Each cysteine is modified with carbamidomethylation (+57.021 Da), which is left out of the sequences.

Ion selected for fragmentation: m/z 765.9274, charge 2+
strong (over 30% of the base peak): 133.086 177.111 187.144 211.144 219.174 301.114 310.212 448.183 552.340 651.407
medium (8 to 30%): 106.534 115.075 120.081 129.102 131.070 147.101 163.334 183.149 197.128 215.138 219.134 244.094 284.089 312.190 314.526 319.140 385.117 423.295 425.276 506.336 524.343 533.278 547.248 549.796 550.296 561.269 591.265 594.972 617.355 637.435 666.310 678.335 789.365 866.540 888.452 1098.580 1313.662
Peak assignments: F immonium 120.081, a2 187.144, b2-18 197.128, b2 215.138, y2 219.134, internal GNE 301.114, internal PLV 310.212, b3 312.190, internal FGN 319.140, internal PLVL 423.295, b4 425.276, internal FGNE 448.183, b5-18 506.336, b5 524.343, internal PLVLE 552.340, b6 637.435, internal PLVLEV 651.407, y6 666.310
Rank 1: LTPLVLEVFGNEIS (99%)
Chemical formula: C71H115N15O22; Error: +4.0 ppm; Share of listed intensity explained: 43%; Protein: Vitamin D3 receptor (VDR, P11473); Residues: 414-427; Species: Homo sapiens; Measured neutral mass: 1529.840 Da

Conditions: Sample from Homo sapiens. Protein digestion was performed with trypsin. Spectra were recorded on Q Exactive HF using HCD fragmentation.